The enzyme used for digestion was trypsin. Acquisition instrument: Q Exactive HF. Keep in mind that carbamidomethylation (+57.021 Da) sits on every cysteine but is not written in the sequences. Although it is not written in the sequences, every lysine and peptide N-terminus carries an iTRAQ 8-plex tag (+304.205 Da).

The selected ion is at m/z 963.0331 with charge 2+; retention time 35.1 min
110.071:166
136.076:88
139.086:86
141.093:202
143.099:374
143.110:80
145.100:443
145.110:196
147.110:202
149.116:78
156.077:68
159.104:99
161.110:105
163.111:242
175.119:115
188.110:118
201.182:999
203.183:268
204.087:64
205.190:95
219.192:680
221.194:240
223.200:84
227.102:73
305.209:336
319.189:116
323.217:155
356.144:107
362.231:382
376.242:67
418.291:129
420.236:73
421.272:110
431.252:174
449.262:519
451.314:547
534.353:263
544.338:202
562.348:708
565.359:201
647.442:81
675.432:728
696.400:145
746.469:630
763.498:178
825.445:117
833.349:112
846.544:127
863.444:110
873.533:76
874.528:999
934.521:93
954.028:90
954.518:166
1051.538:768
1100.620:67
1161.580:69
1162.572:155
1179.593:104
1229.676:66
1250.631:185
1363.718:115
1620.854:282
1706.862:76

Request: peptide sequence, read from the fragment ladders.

For the precursor at m/z 963.0331 in charge state 2+, the neutral mass is 1924.052 Da.

y ions, from the C-terminus, starting at water plus a proton (19.018):
y1 451.314: +432.296 = K(+304.21)
y2 565.359: +114.045 = N
y3 696.400: +131.041 = M
y4 825.445: +129.045 = E
y6 1051.538: +226.093 = tentatively E + P, order unknown
y7 1179.593: +128.055 = Q
y8 1250.631: +71.038 = A
y9 1363.718: +113.087 = L/I
Remaining mass between the last y ion and MH+: 561.34 = tentatively A + W, or R + T, after taking off the terminal +304.21, order unknown

In the b series, reading runs from the N-terminus and begins at a proton (1.007):
b1 362.231: +361.224 = G with the terminal +304.21
b2 449.262: +87.031 = S
b3 562.348: +113.086 = L/I
b4 675.432: +113.084 = L/I
b5 746.469: +71.037 = A
b6 874.528: +128.059 = Q
b8 1100.620: +226.092 = tentatively E + P, order unknown

Combined: GSLLAQ<gap 226.092>EMNK. These steps give only the mass of each gap. Mass does not tell L from I, so L stands for either.

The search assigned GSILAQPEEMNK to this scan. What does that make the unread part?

226.092: PE, 226.095 by calculation
The peptide's calculated mass is 1924.055 Da.

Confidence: secure, 99%
Annotation: 227.102 PE internal, 356.144 PEE internal, 362.231 b1, 421.272 a2, 431.252 b2-H2O, 449.262 b2, 451.314 y1, 534.353 a3, 544.338 b3-H2O, 562.348 b3, 565.359 y2, 647.442 a4, 675.432 b4, 696.400 y3, 746.469 b5, 825.445 y4, 874.528 b6, 954.028 p-H2O^2, 954.518 p-NH3^2, 1051.538 y6, 1100.620 b8, 1161.580 y7-H2O, 1162.572 y7-NH3, 1179.593 y7, 1250.631 y8, 1363.718 y9